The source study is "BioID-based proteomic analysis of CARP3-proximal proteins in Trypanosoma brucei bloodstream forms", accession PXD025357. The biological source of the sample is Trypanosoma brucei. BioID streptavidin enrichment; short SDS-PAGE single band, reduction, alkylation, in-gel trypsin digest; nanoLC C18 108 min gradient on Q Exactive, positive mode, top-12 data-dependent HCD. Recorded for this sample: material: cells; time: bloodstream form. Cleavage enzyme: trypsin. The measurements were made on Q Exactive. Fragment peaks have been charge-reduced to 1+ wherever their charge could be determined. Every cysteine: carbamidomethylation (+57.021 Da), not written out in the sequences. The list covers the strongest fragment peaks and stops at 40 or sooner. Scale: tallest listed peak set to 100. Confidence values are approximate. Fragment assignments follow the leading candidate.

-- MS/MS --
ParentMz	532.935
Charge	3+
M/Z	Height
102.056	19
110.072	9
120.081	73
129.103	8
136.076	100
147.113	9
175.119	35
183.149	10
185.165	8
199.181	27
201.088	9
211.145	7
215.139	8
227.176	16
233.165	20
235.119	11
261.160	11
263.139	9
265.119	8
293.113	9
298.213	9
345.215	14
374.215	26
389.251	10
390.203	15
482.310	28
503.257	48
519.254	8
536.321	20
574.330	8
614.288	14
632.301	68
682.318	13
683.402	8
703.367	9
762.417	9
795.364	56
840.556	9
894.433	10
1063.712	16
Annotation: 136.076: immonium Y | 120.081: immonium F | 632.301: y5 | 795.364: y6 | 503.257: y4 | 175.119: y1 | 374.215: y3 | 233.165: a2 | 102.056: immonium E | 390.203: b3 | 614.288: y5-H2O | 261.160: b2 | 894.433: y7 | 201.088: internal-AE | 263.139: internal-VY | 703.367: b6 | 293.113: internal-YE | 574.330: b5 | 265.119: internal-YE-CO
Top candidate: FIELAEVYEEAQR [very strong, 99%]
Molecular formula: C72H109N17O24
Theoretical neutral mass: 1595.7831 Da
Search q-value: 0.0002